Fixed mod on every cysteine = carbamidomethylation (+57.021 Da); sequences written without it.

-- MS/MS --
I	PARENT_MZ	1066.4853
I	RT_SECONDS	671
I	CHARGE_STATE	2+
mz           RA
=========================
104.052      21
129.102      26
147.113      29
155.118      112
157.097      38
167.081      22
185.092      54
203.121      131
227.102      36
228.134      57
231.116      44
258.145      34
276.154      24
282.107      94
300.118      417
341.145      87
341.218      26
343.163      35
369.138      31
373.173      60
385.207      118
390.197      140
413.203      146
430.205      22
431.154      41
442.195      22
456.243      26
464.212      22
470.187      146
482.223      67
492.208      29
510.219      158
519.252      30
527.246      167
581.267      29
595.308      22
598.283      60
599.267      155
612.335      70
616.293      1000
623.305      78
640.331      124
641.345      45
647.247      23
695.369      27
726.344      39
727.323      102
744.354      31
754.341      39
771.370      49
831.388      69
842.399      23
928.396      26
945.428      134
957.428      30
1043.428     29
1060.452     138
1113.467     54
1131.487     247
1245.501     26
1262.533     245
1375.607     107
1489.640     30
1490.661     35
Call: VMPSDLNLMADNSQPENEK
Probability: 99%
PTMs: none
Calculated mass: 2130.9562 Da
Backbone bonds with an ion: 13 of 18
Neutral mass: 2130.956 Da
Order not shown by the fragments: V1-M2, P3-L6, P15-E16
Peaks accounted for: [(104.052, "immonium M"), (129.102, "y1-H2O+"), (147.113, "y1+"), (157.097, "internal-PS-CO"), (167.081, "internal-PS-H2O"), (185.092, "internal-PS"), (203.121, "a2+"), (227.102, "internal-PE"), (228.134, "internal-LN"), (231.116, "b2+"), (258.145, "y2-H2O+"), (276.154, "y2+"), (282.107, "internal-PSD-H2O"), (300.118, "internal-PSD"), (341.145, "internal-PEN"), (341.218, "internal-LNL"), (343.163, "internal-DLN"), (373.173, "y3-NH3+"), (390.197, "y3+"), (413.203, "internal-PSDL"), (442.195, "internal-SQPE"), (456.243, "internal-DLNL"), (470.187, "internal-PENE"), (527.246, "internal-PSDLN"), (598.283, "y5-H2O+"), (599.267, "y5-NH3+"), (616.293, "y5+"), (640.331, "internal-PSDLNL"), (726.344, "y6-H2O+"), (727.323, "y6-NH3+"), (744.354, "y6+"), (831.388, "y7+"), (928.396, "y8-NH3+"), (945.428, "y8+"), (1043.428, "y9-NH3+"), (1060.452, "y9+"), (1113.467, "y10-H2O+"), (1131.487, "y10+"), (1245.501, "y11-NH3+"), (1262.533, "y11+"), (1375.607, "y12+"), (1489.640, "y13+")]

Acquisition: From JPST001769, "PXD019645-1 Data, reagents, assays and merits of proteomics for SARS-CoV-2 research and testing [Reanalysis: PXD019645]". The proteins underwent trypsin digestion. Mass spectrometer: Orbitrap Fusion Lumos.